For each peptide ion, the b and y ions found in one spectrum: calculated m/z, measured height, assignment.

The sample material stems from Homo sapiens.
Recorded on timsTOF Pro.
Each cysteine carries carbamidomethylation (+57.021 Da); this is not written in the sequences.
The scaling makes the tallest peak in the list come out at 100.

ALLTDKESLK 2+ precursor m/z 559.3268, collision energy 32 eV
[260.197, 56.01] y2+
[347.229, 45.70] y3+
[399.260, 46.29] b4+
[476.271, 57.71] y4+
[604.366, 81.74] y5+
[719.393, 37.13] y6+
[771.425, 24.00] b7+
[820.441, 39.99] y7+
[933.525, 100.00] y8+
[971.541, 21.72] b9+

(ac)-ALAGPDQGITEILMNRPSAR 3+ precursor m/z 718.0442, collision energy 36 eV
[355.198, 57.32] b4+
[416.216, 55.47] y7++
[430.241, 79.88] y4+
[529.300, 72.56] y9++
[695.336, 35.99] b7+
[729.398, 6.71] y13++
[831.425, 49.39] y7+
[850.941, 43.29] y15++
[861.946, 100.00] b16++
[865.441, 26.83] b9+
[963.497, 75.59] y18++
[1057.594, 46.34] y9+

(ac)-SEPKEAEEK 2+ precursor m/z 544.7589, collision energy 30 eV
[276.155, 94.82] y2+
[356.145, 100.00] b3+
[405.198, 83.64] y3+
[476.235, 72.41] y4+
[733.373, 39.65] y6+
[830.425, 89.65] y7+
[959.468, 42.24] y8+